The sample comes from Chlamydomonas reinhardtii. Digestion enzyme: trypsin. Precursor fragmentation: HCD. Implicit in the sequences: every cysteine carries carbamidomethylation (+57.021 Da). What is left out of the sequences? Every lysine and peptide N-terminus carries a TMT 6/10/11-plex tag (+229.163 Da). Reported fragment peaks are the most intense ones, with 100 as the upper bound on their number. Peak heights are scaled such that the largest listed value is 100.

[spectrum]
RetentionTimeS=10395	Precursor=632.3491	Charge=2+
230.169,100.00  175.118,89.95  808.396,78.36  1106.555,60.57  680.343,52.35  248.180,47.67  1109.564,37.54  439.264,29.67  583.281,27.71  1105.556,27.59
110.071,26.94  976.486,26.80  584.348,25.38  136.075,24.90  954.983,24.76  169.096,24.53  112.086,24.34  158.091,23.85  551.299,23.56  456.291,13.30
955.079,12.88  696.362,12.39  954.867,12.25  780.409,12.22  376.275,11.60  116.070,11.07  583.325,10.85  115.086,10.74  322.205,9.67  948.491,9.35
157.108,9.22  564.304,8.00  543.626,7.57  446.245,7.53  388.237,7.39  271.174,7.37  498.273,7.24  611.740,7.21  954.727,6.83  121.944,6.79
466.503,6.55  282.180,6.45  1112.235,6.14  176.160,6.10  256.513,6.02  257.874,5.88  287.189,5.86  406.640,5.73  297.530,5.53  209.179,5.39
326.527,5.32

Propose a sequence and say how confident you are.
GTYEQPALR 99%

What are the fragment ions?
m/z 175.12: y1 +R
m/z 456.29: y4 +PAL
m/z 584.35: y5 +Q
m/z 287.19: b1 +G
m/z 388.24: b2 +T
m/z 551.30: b3 +Y
m/z 680.34: b4 +E
m/z 808.40: b5 +Q
m/z 976.49: b7 +PA
m/z 157.11: y1-H2O
m/z 158.09: y1-NH3
m/z 271.17: y2-NH3
m/z 439.26: y4-NH3
m/z 696.36: y6-NH3
m/z 780.41: a5
m/z 948.49: a7
m/z 169.10: int(PA)
m/z 282.18: int(PAL)
m/z 112.09: Imm-R-NH3
m/z 136.08: Imm-Y
m/z 230.17: whole tag

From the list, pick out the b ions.
b1, b2, b3, b4, b5 and b7.

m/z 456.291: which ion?
The signal at m/z 456.291 corresponds to y4, namely the last 4 residues (PALR), charge 1+.